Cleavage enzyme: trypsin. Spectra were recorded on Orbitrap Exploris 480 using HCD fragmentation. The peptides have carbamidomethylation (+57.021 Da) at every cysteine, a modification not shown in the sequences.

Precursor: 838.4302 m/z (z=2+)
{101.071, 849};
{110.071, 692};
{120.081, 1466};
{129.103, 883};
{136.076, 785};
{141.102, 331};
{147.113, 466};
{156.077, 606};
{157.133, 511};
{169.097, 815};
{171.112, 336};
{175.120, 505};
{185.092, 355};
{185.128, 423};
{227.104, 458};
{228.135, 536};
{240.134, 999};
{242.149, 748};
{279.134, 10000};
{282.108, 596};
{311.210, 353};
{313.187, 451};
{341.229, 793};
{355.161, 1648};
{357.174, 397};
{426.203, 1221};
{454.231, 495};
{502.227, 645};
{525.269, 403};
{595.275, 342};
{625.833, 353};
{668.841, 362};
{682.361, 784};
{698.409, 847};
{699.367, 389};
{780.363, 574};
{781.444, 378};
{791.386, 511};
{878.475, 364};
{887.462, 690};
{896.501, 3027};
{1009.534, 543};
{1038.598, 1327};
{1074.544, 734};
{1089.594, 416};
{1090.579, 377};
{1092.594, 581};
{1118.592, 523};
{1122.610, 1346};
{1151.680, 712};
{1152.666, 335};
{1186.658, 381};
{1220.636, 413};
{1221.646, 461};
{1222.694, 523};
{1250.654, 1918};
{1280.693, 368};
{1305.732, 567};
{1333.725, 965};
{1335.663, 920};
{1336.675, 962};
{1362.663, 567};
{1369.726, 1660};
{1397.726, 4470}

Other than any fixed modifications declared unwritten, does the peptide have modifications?
Yes, record oxidation on M5.

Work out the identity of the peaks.
279.134: y2
426.203: y3
780.363: y6
185.128: b2
341.229: b3
698.409: b6
896.501: b8
1122.610: b10
1250.654: b11
625.833: b11++
1397.726: b12
699.367: b12++
1186.658: b11-CH4SO
1333.725: b12-CH4SO
157.133: a2
1369.726: a12
227.104: int(PE)
355.161: int(PEQ)
502.227: int(PEQF)
101.071: immonium Q
120.081: immonium F
136.076: immonium Y

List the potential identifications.
AIRPM[+15.9949]LPTPEQFPY (confidence 99%)